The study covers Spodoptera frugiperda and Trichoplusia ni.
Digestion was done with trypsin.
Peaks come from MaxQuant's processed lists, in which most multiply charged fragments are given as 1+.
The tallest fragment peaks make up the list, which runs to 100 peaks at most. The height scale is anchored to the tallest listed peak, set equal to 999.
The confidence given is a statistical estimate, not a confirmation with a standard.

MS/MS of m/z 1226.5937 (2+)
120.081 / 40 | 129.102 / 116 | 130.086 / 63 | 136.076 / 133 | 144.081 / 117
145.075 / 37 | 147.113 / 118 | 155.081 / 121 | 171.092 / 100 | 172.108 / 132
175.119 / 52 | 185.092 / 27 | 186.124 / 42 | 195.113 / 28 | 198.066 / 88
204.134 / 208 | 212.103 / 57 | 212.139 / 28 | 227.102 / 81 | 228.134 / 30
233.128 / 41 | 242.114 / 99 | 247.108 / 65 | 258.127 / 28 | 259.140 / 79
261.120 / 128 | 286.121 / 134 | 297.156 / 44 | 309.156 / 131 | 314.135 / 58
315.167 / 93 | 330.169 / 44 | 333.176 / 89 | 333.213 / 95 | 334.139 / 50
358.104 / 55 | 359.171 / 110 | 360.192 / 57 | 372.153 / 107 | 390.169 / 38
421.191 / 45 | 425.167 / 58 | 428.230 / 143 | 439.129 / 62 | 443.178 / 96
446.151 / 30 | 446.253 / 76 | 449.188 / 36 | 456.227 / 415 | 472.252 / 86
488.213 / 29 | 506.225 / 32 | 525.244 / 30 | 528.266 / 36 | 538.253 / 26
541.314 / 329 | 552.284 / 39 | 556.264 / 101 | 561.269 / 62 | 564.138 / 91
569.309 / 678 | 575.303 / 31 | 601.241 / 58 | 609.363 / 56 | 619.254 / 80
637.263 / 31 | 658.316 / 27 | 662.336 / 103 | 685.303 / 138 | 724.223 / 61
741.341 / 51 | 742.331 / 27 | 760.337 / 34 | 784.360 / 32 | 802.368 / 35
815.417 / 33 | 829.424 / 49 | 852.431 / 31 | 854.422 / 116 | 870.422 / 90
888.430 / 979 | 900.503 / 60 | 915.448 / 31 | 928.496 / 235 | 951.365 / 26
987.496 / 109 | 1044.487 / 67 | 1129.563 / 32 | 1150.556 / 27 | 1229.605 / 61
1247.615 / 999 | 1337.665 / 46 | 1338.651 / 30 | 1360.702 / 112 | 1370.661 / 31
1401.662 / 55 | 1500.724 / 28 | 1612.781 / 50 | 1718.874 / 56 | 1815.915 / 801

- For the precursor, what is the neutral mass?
  2451.173 Da, from (m/z − 1.00728) × 2.

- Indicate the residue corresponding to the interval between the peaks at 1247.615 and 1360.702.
  Gap 113.087: leucine or isoleucine (L/I), residue mass 113.084.

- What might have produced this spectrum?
  1. YTSPGMPPNFIPYVPESELEGK (confidence 99%)

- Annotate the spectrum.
  F immonium	120.081
y1-H2O	129.102
y1-NH3	130.086
Y immonium	136.076
y1	147.113
int PG	155.081
int SP	185.092
y2-H2O	186.124
int PP	195.113
y2	204.134
int PN	212.103
int PE	227.102
int SPG	242.114
b2-H2O	247.108
int PGM	286.121
int PPN	309.156
int PES	314.135
y3-H2O	315.167
y3	333.176
b3-H2O	334.139
int PNF	359.171
int PYV	360.192
int PESE	443.178
int PPNF	456.227
int PNFI	472.252
b5-H2O	488.213
b5	506.225
int PESEL	556.264
int PPNFI	569.309
y5	575.303
b6-H2O	619.254
b6	637.263
y6	662.336
int PESELE	685.303
y8-H2O	870.422
y8	888.430
y9	987.496
y10	1150.556
y11-H2O	1229.605
y11	1247.615
y12	1360.702
y15	1718.874
y16	1815.915

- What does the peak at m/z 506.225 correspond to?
  What appears at m/z 506.225 is b5, namely the first 5 residues (YTSPG), charge 1+.

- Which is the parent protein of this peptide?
  Asparagine synthetase [glutamine-hydrolyzing] (LOC118282360, A0A9R0DL61, Spodoptera frugiperda), residues 206 to 227.

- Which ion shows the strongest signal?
  m/z 1247.615, ion y11, the last 11 residues (PYVPESELEGK), charge 1+.